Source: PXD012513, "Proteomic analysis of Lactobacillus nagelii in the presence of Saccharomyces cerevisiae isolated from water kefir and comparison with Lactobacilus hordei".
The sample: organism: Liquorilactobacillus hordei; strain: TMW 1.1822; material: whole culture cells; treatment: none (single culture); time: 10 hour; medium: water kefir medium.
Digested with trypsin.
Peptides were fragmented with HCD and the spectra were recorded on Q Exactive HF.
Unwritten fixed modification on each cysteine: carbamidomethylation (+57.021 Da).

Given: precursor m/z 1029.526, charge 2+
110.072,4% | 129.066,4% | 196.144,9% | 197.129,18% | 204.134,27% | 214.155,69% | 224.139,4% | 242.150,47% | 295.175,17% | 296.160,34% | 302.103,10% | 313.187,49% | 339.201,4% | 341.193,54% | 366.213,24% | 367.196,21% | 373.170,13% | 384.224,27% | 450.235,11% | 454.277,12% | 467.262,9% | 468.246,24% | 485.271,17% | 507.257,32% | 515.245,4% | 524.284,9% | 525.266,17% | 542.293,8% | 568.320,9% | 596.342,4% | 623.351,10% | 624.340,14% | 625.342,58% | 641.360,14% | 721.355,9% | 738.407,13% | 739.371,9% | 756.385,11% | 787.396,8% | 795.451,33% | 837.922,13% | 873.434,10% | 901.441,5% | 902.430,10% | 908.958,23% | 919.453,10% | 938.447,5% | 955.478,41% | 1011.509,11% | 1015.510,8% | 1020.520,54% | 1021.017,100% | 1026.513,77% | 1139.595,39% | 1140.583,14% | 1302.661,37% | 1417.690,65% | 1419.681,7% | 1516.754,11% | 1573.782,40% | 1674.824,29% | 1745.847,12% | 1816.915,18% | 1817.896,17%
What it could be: {"QIAATGVDYLACGIGNIHGK": "99%"}
Molecular formula: C89H144N26O28S; Cleavages seen: 16 of 19; Measured neutral mass: 2057.037 Da
Ions assigned:
ion	m/z
y2	204.134
y3	341.193
y4	454.277
y5	568.320
y6	625.342
y8	795.451
y9	955.478
y10	1026.513
y11	1139.595
y12	1302.661
y13	1417.690
y14	1516.754
y15	1573.782
y15^2	787.396
y16	1674.824
y16^2	837.922
y17	1745.847
y17^2	873.434
y18	1816.915
y18^2	908.958
b2	242.150
b3	313.187
b4	384.224
b5	485.271
b6	542.293
b7	641.360
b8	756.385
b9	919.453
y9-NH3	938.447
b2-H2O	224.139
b3-H2O	295.175
b3-NH3	296.160
b4-H2O	366.213
b4-NH3	367.196
b5-H2O	467.262
b5-NH3	468.246
b6-H2O	524.284
b6-NH3	525.266
b7-H2O	623.351
b7-NH3	624.340
b9-H2O	901.441
b9-NH3	902.430
b10-NH3	1015.510
a2	214.155
precursor-H2O^2	1020.520
precursor-NH3^2	1021.017
TGVD internal	373.170
imm(H)	110.072